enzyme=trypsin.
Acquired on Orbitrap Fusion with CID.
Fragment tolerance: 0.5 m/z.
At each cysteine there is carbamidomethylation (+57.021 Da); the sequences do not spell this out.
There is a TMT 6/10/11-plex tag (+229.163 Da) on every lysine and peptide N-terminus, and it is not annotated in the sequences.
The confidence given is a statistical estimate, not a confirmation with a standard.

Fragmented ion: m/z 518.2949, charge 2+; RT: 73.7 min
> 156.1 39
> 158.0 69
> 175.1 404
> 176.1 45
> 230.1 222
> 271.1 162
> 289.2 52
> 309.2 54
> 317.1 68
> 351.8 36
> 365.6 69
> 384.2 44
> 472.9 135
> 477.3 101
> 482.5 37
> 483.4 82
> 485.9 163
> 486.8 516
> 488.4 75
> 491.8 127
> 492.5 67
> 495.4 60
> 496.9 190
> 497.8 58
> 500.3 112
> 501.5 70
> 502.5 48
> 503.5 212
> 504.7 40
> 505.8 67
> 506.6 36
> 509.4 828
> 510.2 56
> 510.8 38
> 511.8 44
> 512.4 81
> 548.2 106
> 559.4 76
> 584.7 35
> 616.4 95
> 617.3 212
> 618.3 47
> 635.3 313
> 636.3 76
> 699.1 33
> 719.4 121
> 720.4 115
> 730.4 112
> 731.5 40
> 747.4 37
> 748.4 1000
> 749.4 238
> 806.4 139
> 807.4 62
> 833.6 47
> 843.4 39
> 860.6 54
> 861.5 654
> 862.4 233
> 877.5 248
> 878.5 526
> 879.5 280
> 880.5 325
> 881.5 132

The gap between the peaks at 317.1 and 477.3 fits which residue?
The residue matching the gap of 160.2 is cysteine (C) with carbamidomethylation, residue mass 160.0.

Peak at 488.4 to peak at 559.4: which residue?
Gap 71.0: alanine (A), residue mass 71.0.

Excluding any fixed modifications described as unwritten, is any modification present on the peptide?
Nope.

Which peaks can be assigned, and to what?
mz,ion
175.1,y1 +R
488.4,y4 +SLL
559.4,y5 +A
719.4,y6 +C
317.1,b1 +S
477.3,b2 +C
548.2,b3 +A
635.3,b4 +S
748.4,b5 +L
861.5,b6 +L
158.0,y1-NH3
384.2,y3-NH3
617.3,b4-H2O
730.4,b5-H2O
843.4,b6-H2O
289.2,a1
271.1,y2-NH3 or y5-H2O(2+)
509.4,prec-H2O(2+)
618.3,b4-H2O isotope
636.3,b4 isotope
731.5,b5-H2O isotope
749.4,b5 isotope
862.4,b6 isotope

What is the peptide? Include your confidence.
SCASLLR, probability 0.99

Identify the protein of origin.
Transcriptional repressor p66-beta (GATAD2B, Q8WXI9), residues 408 to 414.

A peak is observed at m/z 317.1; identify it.
m/z 317.1, ion b1, the first residue (S), charge 1+.

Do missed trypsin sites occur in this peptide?
Zero missed sites.

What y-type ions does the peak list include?
y1, y4, y5 and y6.